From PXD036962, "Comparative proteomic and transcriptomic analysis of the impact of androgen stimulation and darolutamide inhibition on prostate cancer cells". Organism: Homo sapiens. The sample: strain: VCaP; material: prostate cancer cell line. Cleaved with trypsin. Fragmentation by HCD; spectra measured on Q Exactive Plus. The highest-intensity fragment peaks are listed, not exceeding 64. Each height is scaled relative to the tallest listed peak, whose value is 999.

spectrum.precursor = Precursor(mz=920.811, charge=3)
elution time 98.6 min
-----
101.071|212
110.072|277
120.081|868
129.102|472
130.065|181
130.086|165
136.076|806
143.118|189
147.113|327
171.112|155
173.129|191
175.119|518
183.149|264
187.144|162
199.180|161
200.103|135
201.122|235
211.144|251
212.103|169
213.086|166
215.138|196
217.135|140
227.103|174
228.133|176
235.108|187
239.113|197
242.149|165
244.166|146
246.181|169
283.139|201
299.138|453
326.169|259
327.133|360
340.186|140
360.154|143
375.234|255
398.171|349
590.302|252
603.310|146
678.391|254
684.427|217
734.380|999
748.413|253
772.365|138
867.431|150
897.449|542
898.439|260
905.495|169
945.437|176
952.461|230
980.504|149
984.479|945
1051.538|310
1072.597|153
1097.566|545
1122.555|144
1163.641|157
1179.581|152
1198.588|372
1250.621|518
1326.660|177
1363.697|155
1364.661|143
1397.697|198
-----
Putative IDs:
* THVNLLC[Carbamidomethyl]GGVAGAIAQTISYPFDVTR | 99%
Modifications: carbamidomethylation on C7 | Chemical formula: C122H194N34O37S | Bonds covered: 16 of 25 | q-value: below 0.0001 | Protein match: Solute carrier family 25 member 16 (SLC25A16, P16260) | Position in protein: 240-265 | Species: Homo sapiens | Neutral mass: 2759.411 Da
Labelled peaks: 734.380 -> y6, 984.479 -> y8, 120.081 -> imm. F, 136.076 -> imm. Y, 1097.566 -> y9, 897.449 -> y7, 175.119 -> y1, 1250.621 -> b13, 1198.588 -> y10, 1051.538 -> b10, 110.072 -> imm. H, 375.234 -> y3, 678.391 -> b6, 590.302 -> b12(2+), 201.122 -> internal-IS, 952.461 -> b9, 101.071 -> imm. Q, 1397.697 -> y12, 239.113 -> b2, 215.138 -> internal-TI, 173.129 -> internal-IS-CO, 143.118 -> internal-VA-CO, 1326.660 -> y11, 228.133 -> internal-NL, 242.149 -> internal-GAI, 187.144 -> internal-TI-CO, 1363.697 -> b14, 171.112 -> internal-VA, 1179.581 -> b12, 1122.555 -> b11, 360.154 -> internal-PFD, 200.103 -> internal-AQ